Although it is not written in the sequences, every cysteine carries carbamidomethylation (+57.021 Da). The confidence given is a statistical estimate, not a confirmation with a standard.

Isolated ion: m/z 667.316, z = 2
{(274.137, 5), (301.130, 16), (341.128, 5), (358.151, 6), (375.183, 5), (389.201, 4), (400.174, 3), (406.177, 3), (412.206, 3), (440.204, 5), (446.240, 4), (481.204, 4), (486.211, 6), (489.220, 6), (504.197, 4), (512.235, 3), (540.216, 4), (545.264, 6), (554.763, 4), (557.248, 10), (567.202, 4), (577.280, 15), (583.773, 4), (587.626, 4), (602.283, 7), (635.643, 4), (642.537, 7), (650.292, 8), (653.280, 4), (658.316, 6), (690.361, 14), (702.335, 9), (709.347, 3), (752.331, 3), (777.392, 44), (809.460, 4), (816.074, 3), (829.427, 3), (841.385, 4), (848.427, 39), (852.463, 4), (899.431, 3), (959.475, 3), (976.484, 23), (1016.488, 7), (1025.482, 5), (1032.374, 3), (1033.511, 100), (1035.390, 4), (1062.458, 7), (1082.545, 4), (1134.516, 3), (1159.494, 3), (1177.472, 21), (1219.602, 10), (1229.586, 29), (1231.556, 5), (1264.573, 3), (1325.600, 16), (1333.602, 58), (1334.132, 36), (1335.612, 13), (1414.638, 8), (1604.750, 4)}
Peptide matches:
1) NWGQASLECLR (90%)
Theoretical neutral mass: 1332.6245 Da
Source protein: Macrophage mannose receptor 1 (MRC1, P22897)
Residues: 1255-1265
Species: Homo sapiens
Measured neutral mass: 1332.617 Da
Peaks accounted for:
{(274.137, 5) "?", (301.130, 16) "b2+", (341.128, 5) "b3-NH3+", (358.151, 6) "b3+", (375.183, 5) "?", (389.201, 4) "y6++", (400.174, 3) "?", (406.177, 3) "?", (412.206, 3) "?", (440.204, 5) "?", (446.240, 4) "?", (481.204, 4) "?", (486.211, 6) "b4+", (489.220, 6) "?", (504.197, 4) "?", (512.235, 3) "?", (540.216, 4) "b5-NH3+", (545.264, 6) "?", (554.763, 4) "?", (557.248, 10) "b5+", (567.202, 4) "?", (577.280, 15) "y4+", (583.773, 4) "?", (587.626, 4) "?", (602.283, 7) "?", (635.643, 4) "?", (642.537, 7) "?", (650.292, 8) "?", (653.280, 4) "?", (658.316, 6) "p-H2O++", (690.361, 14) "y5+", (702.335, 9) "?", (709.347, 3) "?", (752.331, 3) "?", (777.392, 44) "y6+", (809.460, 4) "?", (816.074, 3) "?", (829.427, 3) "?", (841.385, 4) "?", (848.427, 39) "y7+", (852.463, 4) "?", (899.431, 3) "?", (959.475, 3) "?", (976.484, 23) "y8+", (1016.488, 7) "y9-NH3+", (1025.482, 5) "?", (1032.374, 3) "?", (1033.511, 100) "y9+", (1035.390, 4) "?", (1062.458, 7) "?", (1082.545, 4) "?", (1134.516, 3) "?", (1159.494, 3) "?", (1177.472, 21) "?", (1219.602, 10) "y10+", (1229.586, 29) "?", (1231.556, 5) "?", (1264.573, 3) "?", (1325.600, 16) "?", (1333.602, 58) "?", (1334.132, 36) "?", (1335.612, 13) "?", (1414.638, 8) "?", (1604.750, 4) "?"}

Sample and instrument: This one is from Homo sapiens. Leaflet tissue homogenised in T-PER with protease inhibitors, acetone precipitation, urea, DTT/iodoacetamide, trypsin digestion, C18 ZipTip desalting; nanoUHPLC C18 (Bruker Fifteen column), timsTOF Pro DDA-PASEF, positive mode. Protease: trypsin.